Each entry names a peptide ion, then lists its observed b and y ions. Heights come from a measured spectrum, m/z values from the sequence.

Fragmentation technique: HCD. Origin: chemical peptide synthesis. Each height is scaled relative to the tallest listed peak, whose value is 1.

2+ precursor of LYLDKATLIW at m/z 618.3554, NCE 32
205.097/1.000 (y(1))
918.529/0.536 (b(8))
277.155/0.423 (b(2))
805.445/0.270 (b(7))
318.181/0.239 (y(2))
959.556/0.238 (y(8))
704.398/0.199 (b(6))
1031.614/0.197 (b(9))
846.472/0.159 (y(7))

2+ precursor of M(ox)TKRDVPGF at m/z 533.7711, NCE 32
320.160/1.000 (y(3))
747.382/0.438 (b(6))
648.313/0.205 (b(5))
166.086/0.121 (y(1))
451.232/0.107 (b(8)++)
422.721/0.097 (b(7)++)
419.229/0.093 (y(4))
818.452/0.086 (y(7))
374.195/0.081 (b(6)++)
324.660/0.062 (b(5)++)
223.108/0.059 (y(2))
919.500/0.051 (y(8))
901.456/0.051 (b(8))
690.357/0.049 (y(6))
409.730/0.031 (y(7)++)
249.090/0.027 (b(2))
533.286/0.014 (b(4))

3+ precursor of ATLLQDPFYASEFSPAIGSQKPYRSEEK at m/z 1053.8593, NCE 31
1259.616/1.000 (y(22)++)
286.176/0.347 (b(3))
1317.130/0.312 (y(23)++)
1308.654/0.277 (y(11))
399.260/0.253 (b(4))
1056.024/0.248 (y(19)++)
908.447/0.242 (y(7))
1020.505/0.186 (y(18)++)
1589.828/0.180 (y(14))
1137.556/0.152 (y(20)++)
795.418/0.130 (y(14)++)
1381.159/0.127 (y(24)++)
1251.633/0.123 (y(10))
173.092/0.112 (b(2))
838.934/0.097 (y(15)++)
642.346/0.096 (b(6))
1676.860/0.068 (y(15))
912.468/0.062 (y(16)++)
654.831/0.061 (y(11)++)
1211.090/0.061 (y(21)++)
1437.701/0.059 (y(25)++)
1036.542/0.059 (y(8))
527.319/0.049 (b(5))
976.989/0.049 (y(17)++)
1421.738/0.044 (y(12))
1823.929/0.036 (y(16))
492.230/0.032 (y(4))
1164.601/0.022 (y(9))
648.331/0.021 (y(5))
1492.775/0.020 (y(13))
811.394/0.018 (y(6))
1494.243/0.016 (y(26)++)
147.113/0.013 (y(1))
1120.567/0.013 (b(10))

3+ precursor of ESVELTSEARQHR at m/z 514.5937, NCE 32
613.815/1.000 (y(10)++)
549.294/0.914 (y(9)++)
492.752/0.753 (y(8)++)
663.350/0.341 (y(11)++)
442.228/0.178 (y(7)++)
175.119/0.153 (y(1))
706.866/0.142 (y(12)++)
334.191/0.097 (y(5)++)
217.082/0.073 (b(2))
398.712/0.028 (y(6)++)

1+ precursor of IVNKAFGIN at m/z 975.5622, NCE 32
526.335/1.000 (b(5))
673.403/0.485 (b(6))
455.298/0.467 (b(4))
843.509/0.434 (b(8))
213.160/0.358 (b(2))
327.203/0.320 (b(3))
730.425/0.292 (b(7))
763.410/0.231 (y(7))

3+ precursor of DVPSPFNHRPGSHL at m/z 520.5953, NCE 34
581.299/1.000 (y(10)++)
624.815/0.400 (y(11)++)
673.342/0.286 (y(12)++)
510.267/0.131 (y(5))
532.773/0.096 (y(9)++)
215.103/0.086 (b(2))
803.427/0.085 (y(7))
459.239/0.070 (y(8)++)
917.470/0.070 (y(8))
666.368/0.069 (y(6))
132.102/0.050 (y(1))
269.161/0.040 (y(2))
1161.591/0.034 (y(10))
1064.538/0.028 (y(9))
402.217/0.018 (y(7)++)
525.759/0.017 (b(9)++)
356.193/0.014 (y(3))
496.240/0.010 (b(5))

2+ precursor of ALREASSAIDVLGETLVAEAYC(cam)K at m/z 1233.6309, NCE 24
1014.521/1.000 (b(10))
741.324/0.761 (y(6))
307.143/0.623 (y(2))
1452.740/0.603 (y(13))
1226.674/0.583 (b(12))
541.244/0.555 (y(4))
1240.588/0.497 (y(11))
670.286/0.446 (y(5))
470.207/0.400 (y(3))
1113.590/0.387 (b(11))
1725.938/0.381 (b(17))
1412.738/0.354 (b(14))
899.495/0.313 (b(9))
840.392/0.302 (y(7))
1054.524/0.283 (y(9))
1626.870/0.232 (b(16))
1997.055/0.223 (b(20))
1567.767/0.216 (y(14))
1926.018/0.208 (b(19))
1796.975/0.186 (b(18))
953.476/0.145 (y(8))
1353.672/0.132 (y(12))
813.938/0.126 (b(16)++)
786.410/0.093 (b(8))
999.031/0.088 (b(20)++)
963.513/0.087 (b(19)++)

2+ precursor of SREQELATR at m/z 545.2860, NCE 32
175.119/1.000 (y(1))
846.432/0.516 (y(7))
630.284/0.467 (b(5))
460.288/0.451 (y(4))
814.405/0.433 (b(7))
743.368/0.332 (b(6))
915.453/0.253 (b(8))
589.330/0.244 (y(5))
373.183/0.236 (b(3))
347.204/0.213 (y(3))
244.140/0.113 (b(2))

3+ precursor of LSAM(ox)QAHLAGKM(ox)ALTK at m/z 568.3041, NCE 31
795.411/1.000 (y(15)++)
751.895/0.657 (y(14)++)
201.123/0.351 (b(2))
716.376/0.282 (y(13)++)
835.471/0.212 (y(8))
642.858/0.182 (y(12)++)
147.113/0.166 (y(1))
248.160/0.160 (y(2))
543.310/0.148 (y(10)++)
578.829/0.129 (y(11)++)
579.317/0.110 (y(5))
755.350/0.108 (b(7))
948.555/0.106 (y(9))
1085.614/0.065 (y(10))
432.282/0.055 (y(4))
418.239/0.049 (y(8)++)
474.781/0.048 (y(9)++)
671.834/0.046 (b(13)++)
361.245/0.045 (y(3))
434.721/0.044 (b(8)++)
378.179/0.043 (b(7)++)
778.900/0.029 (b(15)++)
272.160/0.027 (b(3))
1156.651/0.027 (y(11))
636.315/0.021 (b(12)++)
382.720/0.020 (y(7)++)
419.196/0.018 (b(4))
470.239/0.016 (b(9)++)
1284.709/0.015 (y(12))
562.798/0.014 (b(11)++)

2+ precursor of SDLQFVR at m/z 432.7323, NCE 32
549.314/1.000 (y(4))
421.256/0.862 (y(3))
175.119/0.826 (y(1))
662.398/0.646 (y(5))
203.066/0.314 (b(2))
274.187/0.178 (y(2))
777.425/0.165 (y(6))
591.277/0.087 (b(5))

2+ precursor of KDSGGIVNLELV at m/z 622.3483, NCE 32
1013.526/1.000 (b(10))
771.400/0.661 (b(8))
231.170/0.514 (y(2))
884.484/0.394 (b(9))
558.288/0.367 (b(6))
657.357/0.320 (b(7))
118.086/0.141 (y(1))
442.745/0.126 (b(9)++)
386.203/0.117 (b(8)++)
1126.610/0.088 (b(11))
329.182/0.075 (b(7)++)
445.204/0.040 (b(5))
244.129/0.039 (b(2))
507.267/0.036 (b(10)++)
331.161/0.016 (b(3))
360.213/0.014 (y(3))
388.183/0.012 (b(4))

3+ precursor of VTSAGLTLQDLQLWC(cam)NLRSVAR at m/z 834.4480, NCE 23
987.023/1.000 (y(16)++)
1151.110/0.712 (y(20)++)
1072.076/0.709 (y(18)++)
879.957/0.454 (y(14)++)
936.499/0.449 (y(15)++)
1043.565/0.228 (y(17)++)
201.123/0.221 (b(2))
815.928/0.207 (y(13)++)
1107.594/0.206 (y(19)++)
529.298/0.095 (b(6))
1201.634/0.094 (y(21)++)
758.414/0.086 (y(12)++)
701.872/0.058 (y(11)++)
359.193/0.056 (b(4))
416.214/0.051 (b(5))
630.346/0.050 (b(7))
581.301/0.038 (y(9)++)
488.261/0.036 (y(8)++)
637.843/0.031 (y(10)++)
743.430/0.026 (b(8))
288.155/0.020 (b(3))
175.119/0.014 (y(1))

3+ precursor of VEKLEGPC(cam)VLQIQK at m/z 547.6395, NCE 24
706.900/1.000 (y(12)++)
629.398/0.810 (y(5))
771.421/0.708 (y(13)++)
728.466/0.471 (y(6))
516.314/0.323 (y(4))
457.226/0.248 (b(8)++)
229.118/0.243 (b(2))
493.279/0.238 (y(8)++)
913.445/0.206 (b(8))
147.113/0.198 (y(1))
521.789/0.193 (y(9)++)
888.497/0.188 (y(7))
599.340/0.163 (b(5))
656.361/0.146 (b(6))
388.255/0.144 (y(3))
506.760/0.135 (b(9)++)
1012.513/0.134 (b(9))
315.203/0.100 (y(5)++)
275.171/0.094 (y(2))
627.332/0.074 (b(11)++)
747.903/0.050 (b(13)++)
586.311/0.050 (y(10)++)
563.302/0.049 (b(10)++)
642.853/0.029 (y(11)++)
470.297/0.029 (b(4))
1042.571/0.027 (y(9))
357.213/0.026 (b(3))
1125.597/0.025 (b(10))
377.211/0.024 (b(7)++)
683.874/0.023 (b(12)++)
364.737/0.016 (y(6)++)